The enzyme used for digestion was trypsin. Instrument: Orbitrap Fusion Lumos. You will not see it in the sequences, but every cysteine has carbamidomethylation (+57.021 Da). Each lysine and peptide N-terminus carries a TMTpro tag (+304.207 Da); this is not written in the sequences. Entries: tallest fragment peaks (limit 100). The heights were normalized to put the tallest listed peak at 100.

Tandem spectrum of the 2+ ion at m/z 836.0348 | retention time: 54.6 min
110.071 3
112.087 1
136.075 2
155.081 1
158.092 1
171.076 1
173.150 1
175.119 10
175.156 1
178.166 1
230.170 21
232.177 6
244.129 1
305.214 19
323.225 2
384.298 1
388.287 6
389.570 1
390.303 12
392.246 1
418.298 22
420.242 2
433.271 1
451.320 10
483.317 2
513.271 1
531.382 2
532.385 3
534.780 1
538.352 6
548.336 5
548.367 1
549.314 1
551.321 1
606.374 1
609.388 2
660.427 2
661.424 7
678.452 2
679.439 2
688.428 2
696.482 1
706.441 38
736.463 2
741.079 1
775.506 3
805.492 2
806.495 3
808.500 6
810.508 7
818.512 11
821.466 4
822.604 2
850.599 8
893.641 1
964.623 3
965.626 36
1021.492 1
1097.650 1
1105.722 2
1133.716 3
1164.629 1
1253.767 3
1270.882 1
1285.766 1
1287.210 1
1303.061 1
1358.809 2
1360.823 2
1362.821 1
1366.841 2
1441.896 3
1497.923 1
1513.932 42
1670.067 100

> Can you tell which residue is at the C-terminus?
Lysine (K)

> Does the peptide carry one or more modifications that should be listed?
Nope.

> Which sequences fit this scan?
IKDPASK - 99%

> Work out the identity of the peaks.
706.441 y4
965.626 b3
418.298 b1
305.214 whole tag
390.303 a1
451.320 y1
850.599 b2
538.352 y2
821.466 y5
1253.767 y6
1133.716 b5
1105.722 a5
822.604 a2
609.388 y3
688.428 y4-H2O

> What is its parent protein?
Lysosomal alpha-glucosidase (Gaa, P70699), residues 183 to 189.

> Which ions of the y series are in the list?
y1, y2, y3, y4, y5 and y6.